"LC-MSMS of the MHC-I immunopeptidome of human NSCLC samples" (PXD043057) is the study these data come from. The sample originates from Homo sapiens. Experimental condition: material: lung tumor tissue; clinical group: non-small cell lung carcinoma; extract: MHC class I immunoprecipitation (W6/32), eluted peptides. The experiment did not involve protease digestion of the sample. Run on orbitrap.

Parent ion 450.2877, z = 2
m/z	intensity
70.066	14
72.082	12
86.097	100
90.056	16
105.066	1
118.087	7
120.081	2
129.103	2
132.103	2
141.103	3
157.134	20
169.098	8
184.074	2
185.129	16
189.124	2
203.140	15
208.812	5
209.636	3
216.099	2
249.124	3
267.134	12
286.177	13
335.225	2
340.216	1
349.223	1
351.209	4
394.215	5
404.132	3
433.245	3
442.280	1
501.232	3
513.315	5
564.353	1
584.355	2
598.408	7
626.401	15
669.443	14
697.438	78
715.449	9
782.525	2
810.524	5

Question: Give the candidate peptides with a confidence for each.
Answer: ALTRALALA
Assignment confidence: very strong

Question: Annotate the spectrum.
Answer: 86.097 Imm-L/I | 697.438 b7+ | 157.134 a2+ | 185.129 b2+ | 90.056 y1+ | 626.401 b6+ | 203.140 y2+ | 669.443 a7+ | 286.177 b3+ | 715.449 y7+ | 598.408 a6+ | 513.315 b5+ | 810.524 b8+ | 782.525 a8+ | 442.280 b4+ | 340.216 b7-H2O++ | 349.223 b7++

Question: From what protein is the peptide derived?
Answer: Putative phospholipase B-like 2 (PLBD2, Q8NHP8), residues 16 to 24.

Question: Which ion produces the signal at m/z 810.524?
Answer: It is b8+ at m/z 810.524: the first 8 residues (ALTRALAL), charge 1+.

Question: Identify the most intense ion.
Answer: m/z 86.097 represents Imm-L/I, namely the immonium ion of leucine or isoleucine.